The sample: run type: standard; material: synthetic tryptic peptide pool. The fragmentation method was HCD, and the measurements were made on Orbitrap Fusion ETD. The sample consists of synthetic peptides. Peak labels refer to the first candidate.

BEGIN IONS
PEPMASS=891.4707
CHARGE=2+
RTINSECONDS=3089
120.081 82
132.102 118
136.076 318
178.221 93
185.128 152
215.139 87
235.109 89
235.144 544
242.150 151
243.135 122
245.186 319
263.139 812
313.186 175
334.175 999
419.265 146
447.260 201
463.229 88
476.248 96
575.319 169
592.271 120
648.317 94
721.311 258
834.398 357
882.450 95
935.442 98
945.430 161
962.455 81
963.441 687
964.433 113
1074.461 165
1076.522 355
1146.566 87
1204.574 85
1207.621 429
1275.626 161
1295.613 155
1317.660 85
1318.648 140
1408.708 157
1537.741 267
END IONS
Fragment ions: 334.18 -> b_3 | 263.14 -> b_2 | 235.14 -> a_2 | 1207.62 -> y_10 | 245.19 -> y_2 | 136.08 -> immonium Y | 1537.74 -> b_13 | 721.31 -> int PLDHEE | 447.26 -> b_4 | 313.19 -> int ALQ | 575.32 -> b_5 | 1408.71 -> b_12 | 1295.61 -> b_11 | 185.13 -> int AL | 242.15 -> int LQ | 419.27 -> a_4 | 1318.65 -> y_11-17 | 243.14 -> int EL | 592.27 -> int PLDHE | 132.10 -> y_1 | 476.25 -> int YALQ | 882.45 -> y_7 | 648.32 -> b_11^2+ | 235.11 -> int YA | 463.23 -> int PLDH | 215.14 -> int EL-28 | 1317.66 -> y_11-18
Ranked matches:
* VYALQPLDHEELELL | 99%
Monoisotopic mass: 1780.9247 Da
Error: +1.2 ppm
Matched intensity: 72%
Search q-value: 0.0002
Observed mass: 1780.927 Da
Residues the ladder does not order: V1-Y2, P6-D8, H9-E11